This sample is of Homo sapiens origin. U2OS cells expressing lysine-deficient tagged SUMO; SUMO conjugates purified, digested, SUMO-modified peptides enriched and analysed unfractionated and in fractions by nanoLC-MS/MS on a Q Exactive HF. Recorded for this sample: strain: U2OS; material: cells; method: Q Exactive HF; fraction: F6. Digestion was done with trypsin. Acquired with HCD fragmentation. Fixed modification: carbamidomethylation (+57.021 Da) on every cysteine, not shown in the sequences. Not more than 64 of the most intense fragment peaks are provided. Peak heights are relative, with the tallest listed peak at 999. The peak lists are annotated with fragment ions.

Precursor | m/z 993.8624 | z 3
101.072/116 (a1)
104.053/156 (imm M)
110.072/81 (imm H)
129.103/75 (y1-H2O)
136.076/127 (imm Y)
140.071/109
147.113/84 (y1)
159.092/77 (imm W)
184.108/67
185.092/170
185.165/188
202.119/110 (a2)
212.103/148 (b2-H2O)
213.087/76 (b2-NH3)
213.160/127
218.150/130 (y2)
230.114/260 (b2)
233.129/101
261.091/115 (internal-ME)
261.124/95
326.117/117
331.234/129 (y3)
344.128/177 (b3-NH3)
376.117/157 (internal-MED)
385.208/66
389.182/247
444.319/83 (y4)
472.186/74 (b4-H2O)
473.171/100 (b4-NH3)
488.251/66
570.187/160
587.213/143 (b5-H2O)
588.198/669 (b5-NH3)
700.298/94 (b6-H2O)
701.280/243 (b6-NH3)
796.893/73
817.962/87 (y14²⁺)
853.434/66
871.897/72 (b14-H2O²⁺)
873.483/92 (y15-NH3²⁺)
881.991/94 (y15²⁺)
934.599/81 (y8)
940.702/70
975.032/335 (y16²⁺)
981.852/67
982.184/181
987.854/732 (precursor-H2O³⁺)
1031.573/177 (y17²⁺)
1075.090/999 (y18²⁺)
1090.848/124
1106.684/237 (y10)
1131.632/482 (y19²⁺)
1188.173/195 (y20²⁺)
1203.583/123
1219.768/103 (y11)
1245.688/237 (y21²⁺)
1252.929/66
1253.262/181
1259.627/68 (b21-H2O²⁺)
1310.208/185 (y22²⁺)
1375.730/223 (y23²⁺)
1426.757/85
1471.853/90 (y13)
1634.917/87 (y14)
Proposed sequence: QTMEDLISLWQYDHLTATYLLLLAK (very strong, 99%)
Elemental formula: C138H215N31O40S | Intensity explained: 76% | Protein match: Maternal embryonic leucine zipper kinase (MELK, Q14680) | Residues: 299-323